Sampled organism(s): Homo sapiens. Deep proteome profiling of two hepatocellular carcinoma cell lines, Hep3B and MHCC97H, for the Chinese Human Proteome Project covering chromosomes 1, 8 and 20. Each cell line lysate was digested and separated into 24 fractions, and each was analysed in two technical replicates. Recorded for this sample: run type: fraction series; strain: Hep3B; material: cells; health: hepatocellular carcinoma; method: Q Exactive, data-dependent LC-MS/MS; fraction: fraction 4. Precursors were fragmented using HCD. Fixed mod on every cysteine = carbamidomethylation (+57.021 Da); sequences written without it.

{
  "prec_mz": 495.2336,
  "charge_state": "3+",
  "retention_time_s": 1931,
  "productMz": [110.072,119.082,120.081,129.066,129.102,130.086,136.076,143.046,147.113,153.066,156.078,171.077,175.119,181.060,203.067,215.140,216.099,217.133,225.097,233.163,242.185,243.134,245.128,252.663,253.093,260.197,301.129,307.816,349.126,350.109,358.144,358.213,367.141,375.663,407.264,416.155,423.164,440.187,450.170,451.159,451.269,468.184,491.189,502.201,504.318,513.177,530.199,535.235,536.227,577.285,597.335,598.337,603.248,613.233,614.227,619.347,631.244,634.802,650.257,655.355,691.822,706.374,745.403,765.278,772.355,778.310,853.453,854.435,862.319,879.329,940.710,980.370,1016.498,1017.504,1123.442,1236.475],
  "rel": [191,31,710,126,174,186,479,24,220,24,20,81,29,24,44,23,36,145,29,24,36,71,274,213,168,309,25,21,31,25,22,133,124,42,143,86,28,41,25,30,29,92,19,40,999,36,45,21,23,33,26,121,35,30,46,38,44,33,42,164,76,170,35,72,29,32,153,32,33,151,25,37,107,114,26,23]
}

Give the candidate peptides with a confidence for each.
#1 TNDHYFSDPFLK: 99%

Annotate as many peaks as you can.
504.318	y4
120.081	immonium F
136.076	immonium Y
260.197	y2
245.128	int PF
147.113	y1
252.663	y4++
110.072	immonium H
130.086	y1-NH3
129.102	y1-H2O
706.374	y6
253.093	int DH
853.453	y7
217.133	int PF-CO
407.264	y3
358.213	int PFL
1017.504	y8 isotope
1016.498	y8
468.184	b4
416.155	int DHY
691.822	y11++
614.227	b5-NH3
530.199	int NDHY
203.067	int SD
631.244	b5
440.187	a4
619.347	y5
980.370	b8
242.185	y2-H2O
216.099	b2
603.248	a5
577.285	y9++
634.802	y10++
778.310	b6
613.233	b5-H2O
451.159	b4-NH3
225.097	int DH-CO
450.170	b4-H2O
301.129	int HY

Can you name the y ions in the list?
y1, y2, y3, y4, y5, y6, y7, y8, y9, y10 and y11.

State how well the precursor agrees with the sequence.
The deviation from the calculated m/z of 495.2333 is +0.7 ppm.

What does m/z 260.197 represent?
The peak at m/z 260.197 belongs to y2, i.e. the last 2 residues (LK), charge 1+.